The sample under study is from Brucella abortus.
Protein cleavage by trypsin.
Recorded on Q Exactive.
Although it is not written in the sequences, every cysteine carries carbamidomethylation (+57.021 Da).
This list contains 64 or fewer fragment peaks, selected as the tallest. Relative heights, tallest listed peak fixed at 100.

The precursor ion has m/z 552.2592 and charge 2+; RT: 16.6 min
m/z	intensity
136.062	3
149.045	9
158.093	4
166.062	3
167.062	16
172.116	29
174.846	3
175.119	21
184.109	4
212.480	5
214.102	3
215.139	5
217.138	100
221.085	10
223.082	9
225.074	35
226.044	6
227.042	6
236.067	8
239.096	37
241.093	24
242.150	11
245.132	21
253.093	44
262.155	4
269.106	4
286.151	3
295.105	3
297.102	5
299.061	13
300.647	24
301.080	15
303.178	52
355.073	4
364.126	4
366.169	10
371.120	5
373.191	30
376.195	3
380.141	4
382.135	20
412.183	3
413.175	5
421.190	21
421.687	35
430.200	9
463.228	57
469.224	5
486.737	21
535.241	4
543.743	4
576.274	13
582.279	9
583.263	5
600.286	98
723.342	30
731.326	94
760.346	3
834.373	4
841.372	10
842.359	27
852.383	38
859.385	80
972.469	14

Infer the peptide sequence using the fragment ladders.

A neutral mass of 1102.504 Da follows from the precursor at m/z 552.2592 with charge 2+.

y-ion series, C-terminus onward, starting at 19.018 (water plus a proton):
y1 175.119: +156.101 = R
y2 262.155: +87.036 = S
y3 376.195: +114.040 = N
y4 463.228: +87.033 = S
y5 600.286: +137.058 = H
y6 731.326: +131.040 = M
y7 859.385: +128.059 = Q
y8 972.469: +113.084 = L/I
Intact peptide (MH+) less the final y ion: 131.04 = M

b ions: N-terminus first, starting mass one proton (1.007):
b2 245.132: +244.125 = a gap that fits F + P, or L/I + M (order open)
b3 373.191: +128.059 = Q
b 842.359: +469.168 = a stretch of undetermined residues
The whole peptide (MH+ - H2O) lies 243.14 above the last b ion, matching a gap that fits D + K, or R + S (order open)

So the match is MLQMHSNSR, and its mass works out to 1102.501 Da. Telling L from I takes more than these masses.

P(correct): 99%
Assigned peaks: y1-17 = 158.093; y1 = 175.119; a2 = 217.138; internal-LQ = 242.150; b2 = 245.132; y2 = 262.155; internal-MH = 269.106; y5(2+) = 300.647; y6(2+) = 366.169; b3 = 373.191; y3 = 376.195; b7-17(2+) = 413.175; y7-18(2+) = 421.190; b7(2+) = 421.687; y7(2+) = 430.200; y4 = 463.228; y8(2+) = 486.737; p-17(2+) = 543.743; y5-18 = 582.279; y5-17 = 583.263; y5 = 600.286; y6 = 731.326; y7-18 = 841.372; b7 = 842.359; y7 = 859.385; y8 = 972.469